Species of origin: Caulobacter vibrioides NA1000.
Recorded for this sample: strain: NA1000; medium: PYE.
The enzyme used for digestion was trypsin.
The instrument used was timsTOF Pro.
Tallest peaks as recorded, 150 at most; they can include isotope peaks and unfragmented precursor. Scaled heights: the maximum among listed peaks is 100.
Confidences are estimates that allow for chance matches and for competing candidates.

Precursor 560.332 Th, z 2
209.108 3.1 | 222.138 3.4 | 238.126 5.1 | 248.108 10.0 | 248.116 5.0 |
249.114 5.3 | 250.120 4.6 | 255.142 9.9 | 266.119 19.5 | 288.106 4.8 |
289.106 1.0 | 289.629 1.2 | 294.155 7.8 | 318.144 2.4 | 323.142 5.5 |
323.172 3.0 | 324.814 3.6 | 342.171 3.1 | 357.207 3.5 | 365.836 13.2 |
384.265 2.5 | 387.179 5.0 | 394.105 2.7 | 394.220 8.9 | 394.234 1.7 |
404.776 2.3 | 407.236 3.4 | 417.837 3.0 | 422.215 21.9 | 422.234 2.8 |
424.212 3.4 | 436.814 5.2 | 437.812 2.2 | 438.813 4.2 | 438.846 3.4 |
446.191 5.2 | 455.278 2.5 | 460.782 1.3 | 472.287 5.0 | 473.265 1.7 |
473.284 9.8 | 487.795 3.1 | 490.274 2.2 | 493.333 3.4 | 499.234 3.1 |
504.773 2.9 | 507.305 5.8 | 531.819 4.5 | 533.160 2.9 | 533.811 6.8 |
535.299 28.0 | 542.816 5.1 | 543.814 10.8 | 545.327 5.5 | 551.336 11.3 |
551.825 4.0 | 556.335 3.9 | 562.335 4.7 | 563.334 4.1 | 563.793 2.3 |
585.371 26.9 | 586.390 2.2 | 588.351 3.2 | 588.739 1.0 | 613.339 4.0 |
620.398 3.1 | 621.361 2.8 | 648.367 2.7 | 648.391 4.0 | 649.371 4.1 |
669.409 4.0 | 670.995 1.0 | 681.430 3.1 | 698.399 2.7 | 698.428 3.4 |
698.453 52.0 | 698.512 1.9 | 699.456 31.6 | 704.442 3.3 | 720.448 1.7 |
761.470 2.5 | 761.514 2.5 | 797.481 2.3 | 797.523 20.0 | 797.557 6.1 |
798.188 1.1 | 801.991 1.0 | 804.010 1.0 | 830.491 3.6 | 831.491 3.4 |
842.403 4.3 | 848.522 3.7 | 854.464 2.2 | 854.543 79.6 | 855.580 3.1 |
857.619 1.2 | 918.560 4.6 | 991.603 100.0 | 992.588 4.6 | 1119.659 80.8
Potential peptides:
1. GAHGVLILSPR (0.99)
Modifications: none; Matched intensity: 70%; Protein match: phosphoserine transaminase (CCNA_03323, A0A0H3CCZ2); Protein positions: 201-211; Organism: Caulobacter vibrioides; Precursor neutral mass: 1118.649 Da
Fragment matches: 991.603 [y9], 1119.659 [precursor], 854.543 [y8], 698.453 [y6], 699.456 [y6 isotope], 535.299 [b6], 585.371 [y5], 422.215 [b5], 797.523 [y7], 266.119 [b3], 551.336 [precursor-H2O²⁺], 255.142 [y2-NH3], 473.284 [b10²⁺], 394.220 [a5], 294.155 [internal HGV], 507.305 [a6], 323.142 [b4], 238.126 [a3], 248.116 [b3-H2O], 472.287 [y4], 531.819 [y10²⁺], 551.825 [precursor-NH3²⁺], 648.391 [b7], 830.491 [b9-H2O], 831.491 [b9-H2O isotope], 407.236 [internal HGVL], 487.795 [y9-NH3²⁺], 342.171 [y3-NH3], 681.430 [y6-NH3], 761.470 [b8]